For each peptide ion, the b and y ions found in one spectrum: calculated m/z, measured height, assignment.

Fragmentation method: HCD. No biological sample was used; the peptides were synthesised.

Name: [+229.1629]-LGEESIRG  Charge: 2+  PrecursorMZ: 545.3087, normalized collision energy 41
232.14 : 13% <y_2>,
343.25 : 30% <b_1>,
345.22 : 8% <y_3>,
400.28 : 12% <b_2>,
432.26 : 43% <y_4>,
507.79 : 25% <b_7++>,
529.32 : 51% <b_3>,
561.30 : 36% <y_5>,
658.36 : 68% <b_4>,
690.34 : 5% <y_6>,
745.39 : 100% <b_5>,
747.36 : 59% <y_7>,
858.48 : 16% <b_6>

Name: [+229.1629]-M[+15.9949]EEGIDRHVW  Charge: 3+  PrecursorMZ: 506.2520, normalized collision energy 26
205.10 : 11% <y_1>,
299.17 : 1% <y_4++>,
304.17 : 5% <y_2>,
377.21 : 1% <b_1>,
441.22 : 1% <y_3>,
441.73 : 3% <y_7++>,
506.25 : 100% <b_2>,
538.77 : 6% <b_7++>,
597.33 : 1% <y_4>,
607.30 : 35% <b_8++>,
635.29 : 2% <b_3>,
656.83 : 28% <b_9++>,
692.31 : 5% <b_4>,
712.35 : 6% <y_5>,
805.40 : 1% <b_5>,
825.44 : 1% <y_6>,
882.46 : 3% <y_7>,
920.42 : 2% <b_6>

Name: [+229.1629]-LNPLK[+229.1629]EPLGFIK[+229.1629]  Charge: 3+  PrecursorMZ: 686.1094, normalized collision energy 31
577.37 : 100% <b_6++>,
682.44 : 33% <b_8++>,
693.45 : 33% <y_4>,
800.52 : 33% <y_10++>,
857.54 : 33% <y_11++>,
903.59 : 33% <y_6>

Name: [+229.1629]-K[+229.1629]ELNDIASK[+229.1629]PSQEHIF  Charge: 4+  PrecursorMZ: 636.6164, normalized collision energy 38
166.09 : 48% <y_1>,
279.17 : 10% <y_2>,
294.22 : 8% <b_1++>,
358.74 : 22% <b_2++>,
415.28 : 7% <b_3++>,
416.23 : 2% <y_3>,
472.30 : 14% <b_4++>,
529.82 : 100% <b_5++>,
563.02 : 66% <b_9+++>,
586.36 : 21% <b_6++>,
595.37 : 5% <b_10+++>,
621.88 : 17% <b_7++>,
624.38 : 17% <b_11+++>,
665.39 : 6% <b_8++>,
667.06 : 38% <b_12+++>,
710.08 : 62% <b_13+++>,
716.47 : 3% <b_2>,
755.77 : 6% <b_14+++>,
844.02 : 14% <b_9++>,
1058.62 : 3% <b_5>,
1064.61 : 3% <b_13++>,
1329.78 : 2% <b_8>